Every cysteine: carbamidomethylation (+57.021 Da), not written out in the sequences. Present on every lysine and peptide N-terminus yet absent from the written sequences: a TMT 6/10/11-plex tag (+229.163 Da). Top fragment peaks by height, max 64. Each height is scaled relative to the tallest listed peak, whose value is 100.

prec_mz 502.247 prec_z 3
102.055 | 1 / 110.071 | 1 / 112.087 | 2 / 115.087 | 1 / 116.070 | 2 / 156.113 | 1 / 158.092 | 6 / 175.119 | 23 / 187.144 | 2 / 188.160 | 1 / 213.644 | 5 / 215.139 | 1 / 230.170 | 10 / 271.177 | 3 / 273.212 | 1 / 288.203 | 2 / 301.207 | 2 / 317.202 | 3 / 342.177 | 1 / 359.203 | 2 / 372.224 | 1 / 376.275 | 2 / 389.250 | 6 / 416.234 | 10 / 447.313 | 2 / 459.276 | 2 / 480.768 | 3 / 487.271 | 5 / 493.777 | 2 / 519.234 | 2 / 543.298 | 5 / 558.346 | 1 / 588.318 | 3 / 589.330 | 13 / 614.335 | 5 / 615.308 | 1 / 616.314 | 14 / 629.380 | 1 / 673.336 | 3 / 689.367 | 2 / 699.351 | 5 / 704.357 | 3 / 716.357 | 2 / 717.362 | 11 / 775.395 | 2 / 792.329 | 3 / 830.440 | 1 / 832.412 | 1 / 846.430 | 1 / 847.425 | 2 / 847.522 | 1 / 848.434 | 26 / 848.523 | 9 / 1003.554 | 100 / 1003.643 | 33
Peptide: SPEAVGSECPSR
Probability correct: 90%
Not ruled out: -
Mods: only the fixed ones
Molecular formula: C58[13C]4H102N17[15N]O23S
Explained intensity: 18%
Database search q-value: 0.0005
From protein: Beta/gamma crystallin domain-containing protein 1 (CRYBG1, Q9Y4K1)
Position in protein: 941-952
Species: Homo sapiens
Observed mass: 1503.719 Da
Stretches of unproven order: P2-E3, G6-E8, P10-S11
Annotated peaks:
ion	m/z
imm(E)	102.055
imm(R-NH3)	112.087
y1-NH3	158.092
y1	175.119
cleaved tag	230.170
b1	317.202
y3-NH3	342.177
y3	359.203
y4	519.234
b3	543.298
b4	614.335
y7	792.329

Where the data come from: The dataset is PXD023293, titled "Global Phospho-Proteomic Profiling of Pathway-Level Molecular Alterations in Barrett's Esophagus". Source species: Homo sapiens. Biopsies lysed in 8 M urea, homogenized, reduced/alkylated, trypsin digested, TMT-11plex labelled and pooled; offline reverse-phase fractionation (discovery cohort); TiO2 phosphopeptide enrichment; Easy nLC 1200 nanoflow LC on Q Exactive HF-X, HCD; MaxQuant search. Conditions of this sample: material: esophageal biopsy; multiplexed: Barrett's esophagus, paired adjacent normal and non-Barrett's control biopsies. Digestion of the proteins employed trypsin. Spectrometer: Q Exactive HF-X. Charge deconvolution was applied to those fragments whose charge was readable.